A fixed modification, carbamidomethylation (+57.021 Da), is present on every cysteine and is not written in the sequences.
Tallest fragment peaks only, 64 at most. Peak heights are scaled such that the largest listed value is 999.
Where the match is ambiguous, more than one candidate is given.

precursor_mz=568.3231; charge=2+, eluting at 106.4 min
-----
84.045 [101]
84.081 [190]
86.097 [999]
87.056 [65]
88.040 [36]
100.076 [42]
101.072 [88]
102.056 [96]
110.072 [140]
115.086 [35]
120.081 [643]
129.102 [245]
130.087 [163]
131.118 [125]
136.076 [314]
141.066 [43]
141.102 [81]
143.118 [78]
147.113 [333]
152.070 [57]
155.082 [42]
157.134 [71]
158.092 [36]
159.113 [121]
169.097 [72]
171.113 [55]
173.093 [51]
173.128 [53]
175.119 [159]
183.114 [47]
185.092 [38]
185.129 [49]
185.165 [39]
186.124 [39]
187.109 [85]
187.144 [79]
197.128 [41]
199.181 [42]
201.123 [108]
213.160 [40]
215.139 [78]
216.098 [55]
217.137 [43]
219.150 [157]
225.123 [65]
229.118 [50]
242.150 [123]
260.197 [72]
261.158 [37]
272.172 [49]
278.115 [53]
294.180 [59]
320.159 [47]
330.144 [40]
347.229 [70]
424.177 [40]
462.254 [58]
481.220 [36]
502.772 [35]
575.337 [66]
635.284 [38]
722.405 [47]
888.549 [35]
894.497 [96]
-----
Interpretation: IQTAFIDSLK [very high]
PTMs: none | Mass error: +2.8 ppm | Matched intensity: 59% | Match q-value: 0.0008 | Protein match: Serine/threonine-protein kinase pink-1, mitochondrial (pink-1, Q09298) | Precursor neutral mass: 1134.632 Da | Stretches of unproven order: I1-Q2, T3-A4
Peak assignments: 84.045 is Imm-Q-17 | 84.081 is Imm-K-17 | 86.097 is Imm-L/I | 88.040 is Imm-D | 101.072 is Imm-Q | 120.081 is Imm-F | 129.102 is y1-18 | 130.087 is y1-17 | 147.113 is y1 | 155.082 is TA-18 internal | 173.093 is TA internal | 173.128 is SL-28 internal | 183.114 is SL-18 internal | 201.123 is SL internal | 225.123 is b2-17 | 229.118 is ID internal | 242.150 is b2 | 260.197 is y2 | 261.158 is FI internal | 320.159 is TAF internal | 347.229 is y3 | 462.254 is y4 | 502.772 is y9-18^2 | 575.337 is y5 | 722.405 is y6 | 894.497 is y8

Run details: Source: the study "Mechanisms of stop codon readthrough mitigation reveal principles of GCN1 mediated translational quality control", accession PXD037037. The study's record names Caenorhabditis elegans and Homo sapiens. The proteins had been digested by trypsin. Instrument and fragmentation method: Q Exactive HF, HCD.